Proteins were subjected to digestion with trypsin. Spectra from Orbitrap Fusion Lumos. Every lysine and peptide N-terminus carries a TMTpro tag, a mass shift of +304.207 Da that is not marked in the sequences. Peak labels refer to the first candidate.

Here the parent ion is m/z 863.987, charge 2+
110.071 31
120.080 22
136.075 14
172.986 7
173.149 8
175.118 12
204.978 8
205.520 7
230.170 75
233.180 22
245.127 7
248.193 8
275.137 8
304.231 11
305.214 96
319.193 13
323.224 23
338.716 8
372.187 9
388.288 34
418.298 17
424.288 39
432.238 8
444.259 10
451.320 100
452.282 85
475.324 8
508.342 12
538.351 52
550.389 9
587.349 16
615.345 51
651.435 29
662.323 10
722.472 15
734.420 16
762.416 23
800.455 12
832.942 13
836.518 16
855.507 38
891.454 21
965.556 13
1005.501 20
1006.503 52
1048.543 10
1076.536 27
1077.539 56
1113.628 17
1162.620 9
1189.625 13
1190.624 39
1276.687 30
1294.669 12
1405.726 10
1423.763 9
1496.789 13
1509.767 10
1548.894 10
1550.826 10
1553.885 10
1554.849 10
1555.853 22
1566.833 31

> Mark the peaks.
immonium F = 120.080, immonium Y = 136.075, whole tag = 305.214, a1 = 424.288, y1 = 451.320, b1 = 452.282, y2 = 538.351, a2 = 587.349, b2 = 615.345, y3 = 651.435, y4 = 722.472, a3 = 734.420, b3 = 762.416, y5 = 836.518, b4 = 891.454, y6 = 965.556, b5 = 1005.501, a6 = 1048.543, b6 = 1076.536, b7 = 1189.625

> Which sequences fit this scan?
1) FYFENALSK (very strong, 99%)

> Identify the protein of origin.
Calcium/calmodulin-dependent protein kinase type II subunit delta (Camk2d, Q6PHZ2), residues 397 to 405.

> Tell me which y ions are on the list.
y1, y2, y3, y4, y5 and y6.

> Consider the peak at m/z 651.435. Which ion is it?
The ion y3 accounts for m/z 651.435: the last 3 residues (LSK), charge 1+.